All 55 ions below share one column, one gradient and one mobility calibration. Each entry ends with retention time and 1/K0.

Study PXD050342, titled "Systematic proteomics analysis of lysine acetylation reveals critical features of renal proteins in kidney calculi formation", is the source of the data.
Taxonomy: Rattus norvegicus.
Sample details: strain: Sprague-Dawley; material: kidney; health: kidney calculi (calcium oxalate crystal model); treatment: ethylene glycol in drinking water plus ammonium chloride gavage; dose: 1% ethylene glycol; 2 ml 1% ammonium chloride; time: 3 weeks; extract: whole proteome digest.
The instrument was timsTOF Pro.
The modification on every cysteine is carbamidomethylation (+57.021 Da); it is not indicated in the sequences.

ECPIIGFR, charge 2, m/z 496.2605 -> 1/K0 0.872, RT 44.4 min
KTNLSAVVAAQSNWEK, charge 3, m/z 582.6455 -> 1/K0 0.944, RT 39.8 min
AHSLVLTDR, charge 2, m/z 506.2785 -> 1/K0 0.891, RT 16.5 min
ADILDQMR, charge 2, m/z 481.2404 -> 1/K0 0.840, RT 38.4 min
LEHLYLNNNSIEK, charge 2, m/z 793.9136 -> 1/K0 1.092, RT 32.0 min
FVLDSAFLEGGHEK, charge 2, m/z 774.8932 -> 1/K0 1.138, RT 59.1 min
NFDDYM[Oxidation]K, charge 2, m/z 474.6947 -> 1/K0 0.814, RT 14.4 min
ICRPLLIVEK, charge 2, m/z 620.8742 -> 1/K0 0.971, RT 38.0 min
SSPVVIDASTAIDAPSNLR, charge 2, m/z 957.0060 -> 1/K0 1.206, RT 59.8 min
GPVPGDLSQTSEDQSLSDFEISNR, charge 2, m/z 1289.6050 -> 1/K0 1.314, RT 62.3 min
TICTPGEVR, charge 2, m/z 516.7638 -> 1/K0 0.911, RT 26.9 min
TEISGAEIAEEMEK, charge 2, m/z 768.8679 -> 1/K0 1.038, RT 49.4 min
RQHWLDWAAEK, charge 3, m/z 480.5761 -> 1/K0 0.789, RT 37.0 min
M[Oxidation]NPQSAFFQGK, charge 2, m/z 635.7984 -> 1/K0 0.944, RT 30.9 min
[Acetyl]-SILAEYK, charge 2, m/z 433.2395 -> 1/K0 0.825, RT 27.3 min
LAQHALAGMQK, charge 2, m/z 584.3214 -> 1/K0 0.950, RT 12.9 min
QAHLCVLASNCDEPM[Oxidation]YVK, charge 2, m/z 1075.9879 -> 1/K0 1.236, RT 37.8 min
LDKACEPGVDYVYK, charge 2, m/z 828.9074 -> 1/K0 1.091, RT 30.0 min
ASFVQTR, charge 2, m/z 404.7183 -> 1/K0 0.775, RT 12.9 min
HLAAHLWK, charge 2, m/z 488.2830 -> 1/K0 0.881, RT 17.5 min
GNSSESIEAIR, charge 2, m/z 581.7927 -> 1/K0 0.903, RT 20.5 min
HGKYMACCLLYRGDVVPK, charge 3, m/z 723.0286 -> 1/K0 0.982, RT 35.9 min
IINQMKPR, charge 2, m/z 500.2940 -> 1/K0 0.897, RT 9.4 min
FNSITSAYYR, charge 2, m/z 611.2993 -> 1/K0 0.957, RT 36.1 min
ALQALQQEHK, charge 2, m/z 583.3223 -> 1/K0 0.943, RT 11.2 min
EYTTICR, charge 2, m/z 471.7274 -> 1/K0 0.830, RT 13.3 min
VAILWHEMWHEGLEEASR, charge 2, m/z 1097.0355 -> 1/K0 1.277, RT 65.0 min
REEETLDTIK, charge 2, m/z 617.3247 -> 1/K0 0.936, RT 15.1 min
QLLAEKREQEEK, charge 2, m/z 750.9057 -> 1/K0 1.092, RT 19.8 min
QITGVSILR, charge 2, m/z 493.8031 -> 1/K0 0.858, RT 43.8 min
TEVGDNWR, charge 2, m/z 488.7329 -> 1/K0 0.821, RT 17.7 min
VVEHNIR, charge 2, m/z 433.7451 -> 1/K0 0.829, RT 7.5 min
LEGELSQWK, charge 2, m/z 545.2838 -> 1/K0 0.865, RT 35.2 min
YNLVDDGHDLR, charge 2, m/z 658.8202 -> 1/K0 1.017, RT 27.3 min
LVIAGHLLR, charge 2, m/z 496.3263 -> 1/K0 0.906, RT 40.9 min
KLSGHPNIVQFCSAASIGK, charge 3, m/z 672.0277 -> 1/K0 0.909, RT 38.0 min
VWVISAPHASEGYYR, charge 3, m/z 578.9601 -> 1/K0 0.854, RT 48.1 min
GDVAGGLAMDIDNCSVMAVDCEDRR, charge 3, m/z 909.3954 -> 1/K0 1.118, RT 62.0 min
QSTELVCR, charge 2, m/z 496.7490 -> 1/K0 0.850, RT 12.2 min
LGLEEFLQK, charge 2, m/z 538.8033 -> 1/K0 0.869, RT 65.6 min
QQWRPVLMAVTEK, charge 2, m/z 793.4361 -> 1/K0 1.079, RT 51.0 min
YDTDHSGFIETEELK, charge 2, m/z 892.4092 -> 1/K0 1.129, RT 38.6 min
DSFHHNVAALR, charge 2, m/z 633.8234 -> 1/K0 0.954, RT 14.5 min
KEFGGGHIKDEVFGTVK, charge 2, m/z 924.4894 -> 1/K0 1.153, RT 29.5 min
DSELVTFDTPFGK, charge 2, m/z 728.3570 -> 1/K0 1.013, RT 70.0 min
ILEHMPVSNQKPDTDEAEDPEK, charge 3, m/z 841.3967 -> 1/K0 0.988, RT 25.1 min
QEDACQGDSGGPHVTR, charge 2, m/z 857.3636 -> 1/K0 1.056, RT 7.9 min
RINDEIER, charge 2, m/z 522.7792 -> 1/K0 0.887, RT 9.5 min
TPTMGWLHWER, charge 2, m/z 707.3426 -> 1/K0 1.045, RT 58.5 min
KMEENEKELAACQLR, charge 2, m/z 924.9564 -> 1/K0 1.158, RT 18.1 min
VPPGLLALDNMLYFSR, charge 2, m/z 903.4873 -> 1/K0 1.160, RT 83.0 min
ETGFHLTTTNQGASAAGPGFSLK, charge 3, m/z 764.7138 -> 1/K0 0.944, RT 52.7 min
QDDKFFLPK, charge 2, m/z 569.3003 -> 1/K0 0.945, RT 36.9 min
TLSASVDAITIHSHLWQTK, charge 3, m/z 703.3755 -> 1/K0 0.985, RT 56.6 min
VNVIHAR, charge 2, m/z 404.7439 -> 1/K0 0.799, RT 8.7 min